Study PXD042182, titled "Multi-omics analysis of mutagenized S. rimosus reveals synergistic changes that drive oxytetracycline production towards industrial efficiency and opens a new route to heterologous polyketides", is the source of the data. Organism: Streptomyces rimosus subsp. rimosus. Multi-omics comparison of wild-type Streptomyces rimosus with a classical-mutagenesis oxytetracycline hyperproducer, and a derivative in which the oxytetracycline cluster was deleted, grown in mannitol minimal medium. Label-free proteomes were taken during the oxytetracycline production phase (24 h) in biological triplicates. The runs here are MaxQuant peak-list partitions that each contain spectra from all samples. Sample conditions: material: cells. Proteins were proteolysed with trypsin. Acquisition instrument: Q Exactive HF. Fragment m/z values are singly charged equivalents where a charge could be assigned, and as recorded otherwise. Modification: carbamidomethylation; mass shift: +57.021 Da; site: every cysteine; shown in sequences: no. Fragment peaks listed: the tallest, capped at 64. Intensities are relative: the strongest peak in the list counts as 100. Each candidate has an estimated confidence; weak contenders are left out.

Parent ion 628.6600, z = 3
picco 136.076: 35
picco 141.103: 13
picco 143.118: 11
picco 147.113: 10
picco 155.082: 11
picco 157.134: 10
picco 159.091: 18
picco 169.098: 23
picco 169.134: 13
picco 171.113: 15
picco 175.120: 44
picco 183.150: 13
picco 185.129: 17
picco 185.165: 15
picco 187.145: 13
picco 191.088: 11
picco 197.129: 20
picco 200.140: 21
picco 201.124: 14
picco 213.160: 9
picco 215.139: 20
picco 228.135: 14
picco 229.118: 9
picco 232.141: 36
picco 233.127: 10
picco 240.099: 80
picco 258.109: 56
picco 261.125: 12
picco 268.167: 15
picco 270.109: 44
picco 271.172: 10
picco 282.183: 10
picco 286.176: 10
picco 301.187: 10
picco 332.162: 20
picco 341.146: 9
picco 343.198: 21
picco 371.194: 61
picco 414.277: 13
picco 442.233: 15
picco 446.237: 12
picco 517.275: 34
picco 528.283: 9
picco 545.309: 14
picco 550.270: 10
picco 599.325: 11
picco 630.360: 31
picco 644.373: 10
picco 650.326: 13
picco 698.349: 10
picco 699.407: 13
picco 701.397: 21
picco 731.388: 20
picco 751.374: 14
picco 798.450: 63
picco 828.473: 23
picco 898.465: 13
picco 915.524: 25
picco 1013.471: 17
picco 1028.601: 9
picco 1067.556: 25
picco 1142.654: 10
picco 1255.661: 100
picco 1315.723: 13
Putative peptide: FAPYAPVAPGDPALAVDGR
Confidence in the match: 99%
Alternative assignments: n/a
Calculated mass: 1882.9577 Da | Precursor error: +0.2 ppm | Matched intensity: 32% | Organism: Streptomyces rimosus | Observed mass: 1882.958 Da
Ions assigned: imm Y = 136.076 | y1 = 175.120 | y2 = 232.141 | internal-APV = 268.167 | internal-PGD = 270.109 | internal-PAL = 282.183 | internal-APY = 332.162 | internal-APGD = 341.146 | y4 = 446.237 | y5 = 517.275 | internal-PYAPV = 528.283 | b5 = 550.270 | internal-PYAPVA = 599.325 | y6 = 630.360 | y7 = 701.397 | y8 = 798.450 | y11 = 1067.556